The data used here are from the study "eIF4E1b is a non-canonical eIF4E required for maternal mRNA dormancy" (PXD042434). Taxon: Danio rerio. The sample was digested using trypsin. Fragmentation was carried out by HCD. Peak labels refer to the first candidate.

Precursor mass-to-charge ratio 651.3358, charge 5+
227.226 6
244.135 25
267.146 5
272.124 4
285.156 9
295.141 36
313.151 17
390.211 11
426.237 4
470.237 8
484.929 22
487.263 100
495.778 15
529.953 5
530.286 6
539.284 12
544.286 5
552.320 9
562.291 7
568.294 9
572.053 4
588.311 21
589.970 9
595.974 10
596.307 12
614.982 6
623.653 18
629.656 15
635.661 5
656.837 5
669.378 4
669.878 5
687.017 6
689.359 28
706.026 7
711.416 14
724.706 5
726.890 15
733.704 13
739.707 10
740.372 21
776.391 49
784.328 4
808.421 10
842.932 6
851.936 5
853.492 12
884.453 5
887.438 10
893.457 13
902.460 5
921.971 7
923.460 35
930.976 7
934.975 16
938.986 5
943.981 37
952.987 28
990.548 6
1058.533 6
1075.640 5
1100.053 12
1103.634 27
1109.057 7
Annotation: [(390.211, "y4"), (487.263, "y5 +P"), (244.135, "y5^2"), (588.311, "y6 +T"), (689.359, "y7 +T"), (776.391, "y8 +S"), (923.460, "y9 +F"), (711.416, "b6"), (853.492, "b8 +AA"), (990.548, "b9 +H"), (495.778, "b9^2"), (1103.634, "b10 +L"), (552.320, "b10^2"), (669.378, "b12^2 +PH"), (726.890, "b13^2 +D"), (484.929, "b13^3"), (808.421, "b14^2 +Y"), (539.284, "b14^3"), (851.936, "b15^2 +S"), (568.294, "b15^3"), (902.460, "b16^2 +T"), (952.987, "b17^2 +T"), (635.661, "b17^3"), (687.017, "b19^3 +PG"), (1058.533, "b20^2 +G"), (706.026, "b20^3"), (1109.057, "b21^2 +T"), (739.707, "b21^3"), (470.237, "y5-NH3"), (842.932, "b15-H2O^2"), (893.457, "b16-H2O^2"), (943.981, "b17-H2O^2"), (1100.053, "b21-H2O^2"), (1075.640, "a10"), (313.151, "internal TPGG"), (426.237, "internal PGGTL"), (669.878, "b12^2 iso1")]
Assignment: RVILNDAAHLPHDYSTTPGGTLFSTTPGGTR (secure, 99%)
Elemental formula: C142H222N42O46
Share of listed intensity explained: 71%
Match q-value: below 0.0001
Observed mass: 3251.643 Da
Residues whose order the peaks leave open: R1-D6, P11-H12, P18-G19, G28-R31